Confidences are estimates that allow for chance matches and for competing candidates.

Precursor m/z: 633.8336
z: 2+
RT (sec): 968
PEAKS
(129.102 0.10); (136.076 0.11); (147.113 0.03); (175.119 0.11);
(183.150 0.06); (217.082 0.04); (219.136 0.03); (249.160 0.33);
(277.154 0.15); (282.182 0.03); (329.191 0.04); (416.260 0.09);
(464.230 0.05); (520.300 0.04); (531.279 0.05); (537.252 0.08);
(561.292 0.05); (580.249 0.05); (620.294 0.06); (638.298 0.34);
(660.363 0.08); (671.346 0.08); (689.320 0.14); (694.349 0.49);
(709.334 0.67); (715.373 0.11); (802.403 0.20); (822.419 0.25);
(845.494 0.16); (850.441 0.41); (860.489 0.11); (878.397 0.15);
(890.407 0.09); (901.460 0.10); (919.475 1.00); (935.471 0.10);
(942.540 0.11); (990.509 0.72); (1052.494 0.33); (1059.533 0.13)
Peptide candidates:
#1 YIAPIATSESSK (prob. 99%)
Modifications: none
Calculated monoisotopic mass: 1265.6503 Da
Error: +1.8 ppm
Explained intensity: 55%
Cleavages seen: 7 of 11
From protein: Uncharacterized protein (CHLRE_09g394350v5, A0A2K3DDA3)
Location: 360-371
Annotation:
- y1-H2O, 129.10
- immonium Y, 136.08
- y1, 147.11
- internal SE, 217.08
- a2, 249.16
- b2, 277.15
- internal IAP, 282.18
- y5, 537.25
- y6-H2O, 620.29
- y6, 638.30
- y7, 709.33
- y8, 822.42
- y9-H2O, 901.46
- y9, 919.48
- y10, 990.51

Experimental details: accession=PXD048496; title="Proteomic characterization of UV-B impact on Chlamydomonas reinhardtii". The sample originates from Chlamydomonas reinhardtii. Experimental condition: material: cells, membrane-enriched pellet; treatment: control (UV-B blocked); time: 16 h; medium: High Salt Medium. Digested with trypsin. Data were collected on Q Exactive HF.